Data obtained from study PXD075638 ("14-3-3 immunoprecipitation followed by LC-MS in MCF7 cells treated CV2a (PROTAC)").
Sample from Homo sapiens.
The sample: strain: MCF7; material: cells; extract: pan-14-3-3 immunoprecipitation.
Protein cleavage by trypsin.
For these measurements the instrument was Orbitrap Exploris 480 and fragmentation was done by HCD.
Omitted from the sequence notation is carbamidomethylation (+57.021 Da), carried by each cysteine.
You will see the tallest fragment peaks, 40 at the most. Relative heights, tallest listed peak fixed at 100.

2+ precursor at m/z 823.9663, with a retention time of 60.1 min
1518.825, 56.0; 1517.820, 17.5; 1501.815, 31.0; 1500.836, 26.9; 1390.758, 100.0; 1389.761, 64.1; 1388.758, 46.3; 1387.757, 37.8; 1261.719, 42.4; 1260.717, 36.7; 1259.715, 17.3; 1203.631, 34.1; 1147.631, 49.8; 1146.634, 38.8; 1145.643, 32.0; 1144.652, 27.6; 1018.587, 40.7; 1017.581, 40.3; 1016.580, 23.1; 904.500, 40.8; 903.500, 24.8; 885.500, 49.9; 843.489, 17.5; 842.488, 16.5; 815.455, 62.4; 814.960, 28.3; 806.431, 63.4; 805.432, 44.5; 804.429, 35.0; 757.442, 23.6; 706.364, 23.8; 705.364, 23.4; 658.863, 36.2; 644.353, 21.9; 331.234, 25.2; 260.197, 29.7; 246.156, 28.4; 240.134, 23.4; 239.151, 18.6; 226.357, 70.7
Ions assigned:
y2	260.197
y3	331.234
y12	1260.717
b6	644.353
b7	757.442
b8	885.500
b11	1203.631
b12++	658.863
b13	1387.757
b14	1500.836
p-H2O++	814.960
p-NH3++	815.455
y12 M+1	1261.719
b13 M+1	1388.758
b13 M+2	1389.761
b13 M+3	1390.758
Best match: RMVSAVLQFGNIALK
Match confidence: good, 90%
Also possible: none found
Theoretical neutral mass: 1645.9338 Da
Matched intensity: 45%
Cleavages seen: 8 of 14
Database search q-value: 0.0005
Observed mass: 1645.918 Da
Peptide ends: one end was not made by the enzyme